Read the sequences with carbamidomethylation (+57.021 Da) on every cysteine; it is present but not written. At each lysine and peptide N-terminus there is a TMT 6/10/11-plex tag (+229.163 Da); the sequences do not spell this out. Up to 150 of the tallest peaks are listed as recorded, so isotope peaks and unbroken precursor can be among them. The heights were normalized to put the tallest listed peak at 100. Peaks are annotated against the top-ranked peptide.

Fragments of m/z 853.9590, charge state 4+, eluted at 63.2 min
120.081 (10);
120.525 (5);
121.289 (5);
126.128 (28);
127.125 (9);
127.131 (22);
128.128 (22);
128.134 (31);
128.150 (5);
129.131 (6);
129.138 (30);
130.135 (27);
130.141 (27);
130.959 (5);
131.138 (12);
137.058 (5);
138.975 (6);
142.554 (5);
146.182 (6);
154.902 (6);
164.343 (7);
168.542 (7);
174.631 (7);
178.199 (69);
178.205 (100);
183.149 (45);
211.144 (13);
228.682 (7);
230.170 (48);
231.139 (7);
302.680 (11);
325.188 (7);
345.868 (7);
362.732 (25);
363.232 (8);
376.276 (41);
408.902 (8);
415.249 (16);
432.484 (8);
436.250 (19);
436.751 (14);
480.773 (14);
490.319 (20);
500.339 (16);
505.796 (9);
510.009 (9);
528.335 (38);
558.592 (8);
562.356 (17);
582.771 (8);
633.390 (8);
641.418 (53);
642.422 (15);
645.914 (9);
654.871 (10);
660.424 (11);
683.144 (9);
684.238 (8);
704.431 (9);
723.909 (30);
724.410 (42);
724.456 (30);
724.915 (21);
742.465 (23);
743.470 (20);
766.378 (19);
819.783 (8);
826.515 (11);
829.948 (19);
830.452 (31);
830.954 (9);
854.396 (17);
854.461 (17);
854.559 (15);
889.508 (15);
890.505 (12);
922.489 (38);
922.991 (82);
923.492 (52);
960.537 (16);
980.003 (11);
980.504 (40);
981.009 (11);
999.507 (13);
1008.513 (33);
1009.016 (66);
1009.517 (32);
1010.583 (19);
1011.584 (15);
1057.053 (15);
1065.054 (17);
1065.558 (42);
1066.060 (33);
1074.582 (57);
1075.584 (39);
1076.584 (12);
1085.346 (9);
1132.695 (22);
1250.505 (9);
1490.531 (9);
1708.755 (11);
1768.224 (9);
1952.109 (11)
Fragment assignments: 376.28 (y1), 490.32 (y2), 660.42 (y4), 723.91 (y11++), 829.95 (y13++), 922.49 (y16++), 980.00 (y17++), 1008.51 (y18++), 1065.05 (y19++), 415.25 (b2), 528.34 (b3), 641.42 (b4), 742.47 (b5), 889.51 (b6), 960.54 (b7), 1074.58 (b8), 999.51 (y18-H2O++), 724.46 (b5-H2O), 1010.58 (b8-CH4SO), 500.34 (a3), 325.19 (int(NPI)), 230.17 (intact tag), 126.13 (reporter ion), 127.13 (reporter ion), 127.13 (reporter ion), 128.13 (reporter ion), 128.13 (reporter ion), 129.13 (reporter ion), 129.14 (reporter ion), 130.14 (reporter ion), 130.14 (reporter ion), 131.14 (reporter ion), 642.42 (b4 M+1), 724.41 (y11++ M+1), 724.92 (y11++ M+2), 743.47 (b5 M+1), 830.45 (y13++ M+1), 830.95 (y13++ M+2), 890.51 (b6 M+1), 922.99 (y16++ M+1), 923.49 (y16++ M+2), 1009.02 (y18++ M+1), 1009.52 (y18++ M+2), 1011.58 (b8-CH4SO M+1), 1065.56 (y19++ M+1), 1066.06 (y19++ M+2), 1075.58 (b8 M+1), 1076.58 (b8 M+2)
Putative peptide: GQILTM[Oxidation]ANPIIGN[Deamidated]GGAPDTTARDELGLNK, fairly confident
Modified residues: oxidation on M6 and deamidation on N13
Theoretical neutral mass: 3411.8074 Da
Precursor mass error: -0.1 ppm
Matched intensity: 63%
Measured neutral mass: 3411.807 Da

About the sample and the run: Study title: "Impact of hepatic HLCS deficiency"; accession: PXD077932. Species sampled: Mus musculus. Recorded for this sample: run type: fraction series; material: liver; genotype: Hlcs floxed; time: 24 h fasted; tmt mix: eGFP-injected control and iCre-injected Hlcs liver knockout; fraction: 9. Digestion: trypsin. MS instrument: Orbitrap Fusion Lumos | fragmentation: HCD.